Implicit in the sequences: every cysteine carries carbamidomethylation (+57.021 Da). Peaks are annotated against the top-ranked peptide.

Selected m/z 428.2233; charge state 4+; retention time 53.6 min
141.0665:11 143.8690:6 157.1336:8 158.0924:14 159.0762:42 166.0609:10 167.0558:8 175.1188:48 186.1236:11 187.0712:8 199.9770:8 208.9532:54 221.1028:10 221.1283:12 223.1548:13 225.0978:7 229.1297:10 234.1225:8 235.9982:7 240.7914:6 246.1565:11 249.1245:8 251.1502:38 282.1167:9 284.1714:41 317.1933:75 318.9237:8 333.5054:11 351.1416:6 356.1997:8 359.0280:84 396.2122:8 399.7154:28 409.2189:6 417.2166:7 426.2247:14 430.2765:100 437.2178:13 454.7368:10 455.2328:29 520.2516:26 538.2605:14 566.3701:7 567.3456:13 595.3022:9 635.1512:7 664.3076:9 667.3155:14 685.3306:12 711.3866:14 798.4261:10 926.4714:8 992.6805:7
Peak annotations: y1 = 175.12, y2 = 246.16, y3 = 317.19, y4 = 430.28, y5++ = 284.17, y7 = 711.39, y7++ = 356.20, y8 = 798.43, y8++ = 399.72, y9 = 926.47, b2 = 187.07, b4 = 437.22, b5 = 538.26, b6 = 685.33, y1-NH3 = 158.09, y2-NH3 = 229.13, y9-H2O++ = 454.74, y9-NH3++ = 455.23, b5-H2O = 520.25, b6-H2O = 667.32, a2 = 159.08, a4 = 409.22, int(TF-CO) = 221.13, int(IH-CO) = 223.15, int(SH) = 225.10, int(TF) = 249.12, int(IH) = 251.15
Sequences that fit:
1) N[Deamidated]AIHTFVQSGSHLAAR, 0.98
Calculated monoisotopic mass: 1708.8645 Da | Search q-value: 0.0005 | From protein: Catalase (CAT, P04040) | Protein's organism: Homo sapiens | Measured neutral mass: 1708.864 Da

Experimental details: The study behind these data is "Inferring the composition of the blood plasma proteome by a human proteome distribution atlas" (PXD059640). The sample was sourced from Homo sapiens. Cleaved with trypsin. Spectra were recorded on Q Exactive using HCD fragmentation.